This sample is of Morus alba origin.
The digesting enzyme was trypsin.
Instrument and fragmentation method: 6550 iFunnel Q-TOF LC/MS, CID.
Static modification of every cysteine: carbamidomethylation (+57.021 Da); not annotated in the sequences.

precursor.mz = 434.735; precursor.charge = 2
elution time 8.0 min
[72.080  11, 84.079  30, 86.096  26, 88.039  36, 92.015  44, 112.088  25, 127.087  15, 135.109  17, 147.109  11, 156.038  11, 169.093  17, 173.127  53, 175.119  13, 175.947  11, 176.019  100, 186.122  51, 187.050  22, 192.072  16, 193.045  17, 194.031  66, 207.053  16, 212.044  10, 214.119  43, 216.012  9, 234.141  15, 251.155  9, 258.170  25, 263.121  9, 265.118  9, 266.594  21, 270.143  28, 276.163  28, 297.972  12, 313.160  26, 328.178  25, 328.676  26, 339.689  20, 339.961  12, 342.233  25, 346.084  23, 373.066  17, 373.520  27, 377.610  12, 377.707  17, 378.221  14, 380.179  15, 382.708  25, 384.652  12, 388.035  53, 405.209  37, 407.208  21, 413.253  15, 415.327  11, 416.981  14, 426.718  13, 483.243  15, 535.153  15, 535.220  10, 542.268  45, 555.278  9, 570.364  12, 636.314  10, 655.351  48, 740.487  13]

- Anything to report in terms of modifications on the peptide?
  No, none to report.

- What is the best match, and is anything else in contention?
  NVLHETR - 0.99

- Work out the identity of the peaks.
  a2: 186.12
y5: 655.35
y4: 542.27
b2: 214.12
y3: 405.21
y2: 276.16
imm(L/I): 86.10
imm(R-17): 112.09
y5^2: 328.18
y1: 175.12
imm(V): 72.08
y4-17^2: 263.12

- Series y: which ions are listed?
  y1, y2, y3, y4 and y5.

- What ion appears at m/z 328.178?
  The peak at m/z 328.178 is y5^2: the last 5 residues (LHETR), charge 2+.